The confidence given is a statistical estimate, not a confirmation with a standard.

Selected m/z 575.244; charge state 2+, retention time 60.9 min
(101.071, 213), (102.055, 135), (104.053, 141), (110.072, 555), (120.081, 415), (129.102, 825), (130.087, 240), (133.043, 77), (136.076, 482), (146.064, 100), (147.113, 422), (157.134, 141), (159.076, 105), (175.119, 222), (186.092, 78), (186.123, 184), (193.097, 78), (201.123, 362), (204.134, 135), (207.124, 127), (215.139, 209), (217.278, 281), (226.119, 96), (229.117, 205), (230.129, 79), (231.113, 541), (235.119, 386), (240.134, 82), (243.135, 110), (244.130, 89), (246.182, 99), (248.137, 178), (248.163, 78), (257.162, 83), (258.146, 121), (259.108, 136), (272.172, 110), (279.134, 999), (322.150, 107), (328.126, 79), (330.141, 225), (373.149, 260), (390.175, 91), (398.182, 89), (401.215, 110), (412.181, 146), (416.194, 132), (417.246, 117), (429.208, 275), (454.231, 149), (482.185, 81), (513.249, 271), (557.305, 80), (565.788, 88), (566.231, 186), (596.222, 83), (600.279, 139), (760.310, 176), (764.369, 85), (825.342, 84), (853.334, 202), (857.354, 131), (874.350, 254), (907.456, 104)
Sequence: QFNC[+57.0215]SPHPY - 99%
Chemical formula: C51H68N14O15S; Monoisotopic mass: 1148.4709 Da; Explained intensity: 40%; Order not fixed by the main ion series: Q1-F2, P8-Y9
Peak identities: {"y2": 279.134, "imm H": 110.072, "imm Y": 136.076, "imm F": 120.081, "y4": 513.249, "b3-17": 373.149, "y7": 874.350, "a1": 101.071, "b7-18": 853.334, "p-18^2": 566.231, "a2": 248.137, "y6": 760.310, "y5": 600.279, "b2-17": 259.108, "y3": 416.194, "int SPH": 322.150, "b3": 390.175, "y3-18": 398.182, "int C[+57.0215]SPH": 482.185, "imm C(cam)": 133.043}

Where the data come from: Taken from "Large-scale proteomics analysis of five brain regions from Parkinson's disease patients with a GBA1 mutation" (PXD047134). Species of origin: Homo sapiens. Sample conditions: material: brain tissue; clinical group: control. Peptides were generated by digestion with trypsin. Recorded with HCD fragmentation (instrument: Q Exactive HF).